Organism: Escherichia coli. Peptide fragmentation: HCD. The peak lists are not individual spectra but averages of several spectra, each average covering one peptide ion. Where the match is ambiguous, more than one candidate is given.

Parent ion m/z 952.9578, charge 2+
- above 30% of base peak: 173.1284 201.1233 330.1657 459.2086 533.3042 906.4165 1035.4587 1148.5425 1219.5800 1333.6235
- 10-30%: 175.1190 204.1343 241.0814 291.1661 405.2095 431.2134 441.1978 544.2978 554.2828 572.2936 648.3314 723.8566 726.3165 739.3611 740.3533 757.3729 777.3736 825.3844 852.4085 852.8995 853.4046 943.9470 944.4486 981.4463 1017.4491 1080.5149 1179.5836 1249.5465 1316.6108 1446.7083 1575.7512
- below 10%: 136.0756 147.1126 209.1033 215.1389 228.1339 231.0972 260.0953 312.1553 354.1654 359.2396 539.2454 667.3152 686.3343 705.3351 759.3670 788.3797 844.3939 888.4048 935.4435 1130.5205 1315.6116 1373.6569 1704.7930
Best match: SIEEINALEEEDKNSGK (0.99)
Elemental formula: C78H129N21O34
Share of listed intensity explained: 82%
Protein's organism: Escherichia coli
Order not fixed by the main ion series: S1-I2
Annotated peaks:
mz,ion
147.1126,y1
204.1343,y2
291.1661,y3
405.2095,y4
533.3042,y5
648.3314,y6
777.3736,y7
906.4165,y8
1035.4587,y9
1148.5425,y10
1219.5800,y11
1333.6235,y12
667.3152,y12++
1446.7083,y13
723.8566,y13++
1575.7512,y14
788.3797,y14++
1704.7930,y15
852.8995,y15++
201.1233,b2
330.1657,b3
459.2086,b4
572.2936,b5
686.3343,b6
757.3729,b7
759.3670,y7-H2O
888.4048,y8-H2O
1017.4491,y9-H2O
1315.6116,y12-H2O
844.3939,y15-NH3++
312.1553,b3-H2O
441.1978,b4-H2O
554.2828,b5-H2O
739.3611,b7-H2O
740.3533,b7-NH3
173.1284,a2
431.2134,a4
544.2978,a5
943.9470,precursor-H2O++
944.4486,precursor-NH3++
228.1339,IN internal
853.4046,y15++ isotope